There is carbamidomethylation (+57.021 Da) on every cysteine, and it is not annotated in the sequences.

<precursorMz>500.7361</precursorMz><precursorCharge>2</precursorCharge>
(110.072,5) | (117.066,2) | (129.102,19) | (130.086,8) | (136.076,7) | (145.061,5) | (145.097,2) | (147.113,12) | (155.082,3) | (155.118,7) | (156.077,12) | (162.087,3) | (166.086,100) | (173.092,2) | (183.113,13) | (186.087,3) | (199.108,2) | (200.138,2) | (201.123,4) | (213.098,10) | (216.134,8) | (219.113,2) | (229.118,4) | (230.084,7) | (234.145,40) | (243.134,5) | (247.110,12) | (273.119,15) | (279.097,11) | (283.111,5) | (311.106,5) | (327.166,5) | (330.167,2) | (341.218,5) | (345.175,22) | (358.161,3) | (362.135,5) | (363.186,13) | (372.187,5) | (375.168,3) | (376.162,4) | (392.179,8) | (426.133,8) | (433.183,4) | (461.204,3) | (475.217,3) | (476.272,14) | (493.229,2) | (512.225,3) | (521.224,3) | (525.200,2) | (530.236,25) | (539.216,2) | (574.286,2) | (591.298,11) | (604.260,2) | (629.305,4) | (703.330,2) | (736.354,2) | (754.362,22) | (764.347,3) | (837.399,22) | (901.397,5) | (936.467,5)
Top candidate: VM[Oxidation]YDIESK
Confidence: 99%
Modifications: oxidation on M2
Calculated monoisotopic mass: 999.4583 Da
Precursor mass error: -0.7 ppm
Matched intensity: 47%
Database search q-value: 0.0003
Observed mass: 999.458 Da
Fragment matches:
- y1-18, 129.10
- y1-17, 130.09
- immonium Y, 136.08
- y1, 147.11
- b2-64, 183.11
- y2-18, 216.13
- y2, 234.15
- b2, 247.11
- int. IES, 330.17
- y3-18, 345.18
- int. DIE, 358.16
- y3, 363.19
- int. YDI, 392.18
- int. M[Oxidation]YD, 426.13
- b4-64, 461.20
- y4, 476.27
- int. YDIE, 521.22
- b4, 525.20
- int. M[Oxidation]YDI, 539.22
- b5-64, 574.29
- y5, 591.30
- b6-64, 703.33
- y6-18, 736.35
- y6, 754.36
- y7-64, 837.40
- y7, 901.40

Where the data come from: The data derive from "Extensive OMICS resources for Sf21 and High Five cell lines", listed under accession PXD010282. Species listed for the study: Spodoptera frugiperda and Trichoplusia ni. Experimental condition: strain: Sf21; material: cells; extract: tryptic peptides, high pH reversed-phase prefractionated; method: MaxQuant Andromeda peak list, HCD FTMS. The enzyme used for digestion was trypsin. Fragments with a clear isotope pattern were recalculated as singly charged ions.